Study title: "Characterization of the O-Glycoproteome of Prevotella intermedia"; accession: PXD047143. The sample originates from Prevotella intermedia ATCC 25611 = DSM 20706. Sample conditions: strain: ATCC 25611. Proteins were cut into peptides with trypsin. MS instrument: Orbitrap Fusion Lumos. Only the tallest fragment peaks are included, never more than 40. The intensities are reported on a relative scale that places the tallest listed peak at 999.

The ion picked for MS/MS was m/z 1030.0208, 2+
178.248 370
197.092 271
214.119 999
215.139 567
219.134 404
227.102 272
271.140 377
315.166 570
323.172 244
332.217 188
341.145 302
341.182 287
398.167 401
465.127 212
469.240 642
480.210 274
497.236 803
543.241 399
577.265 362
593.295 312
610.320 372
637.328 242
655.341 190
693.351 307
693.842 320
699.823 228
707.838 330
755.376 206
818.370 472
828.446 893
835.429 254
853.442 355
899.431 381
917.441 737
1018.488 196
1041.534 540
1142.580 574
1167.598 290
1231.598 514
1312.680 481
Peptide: VNTPGSVSDM[Oxidation]KVPENGVLTV - fairly high
Modified residues: oxidation on M10
Elemental formula: C87H147N23O32S
Mass error: -1.6 ppm
Intensity explained: 50%
Backbone bonds with an ion: 7 of 19
Neutral mass: 2058.027 Da
Termini: one end was not made by the enzyme
Residues the ladder does not order: V1-N2, P4-G5, S6-V7, S8-V12, P13-V17, T19-V20
Labelled peaks: b2-NH3 = 197.092 | b2 = 214.119 | y2 = 219.134 | int. NGV = 271.140 | b3 = 315.166 | y3 = 332.217 | int. PEN = 341.145 | int. PGSV = 341.182 | int. PENG = 398.167 | b5 = 469.240 | int. PENGV = 497.236 | int. PGSVSD = 543.241 | int. PENGVL = 610.320 | b7-H2O = 637.328 | b7 = 655.341 | y8 = 828.446 | b12-CH4SO = 1167.598 | b12 = 1231.598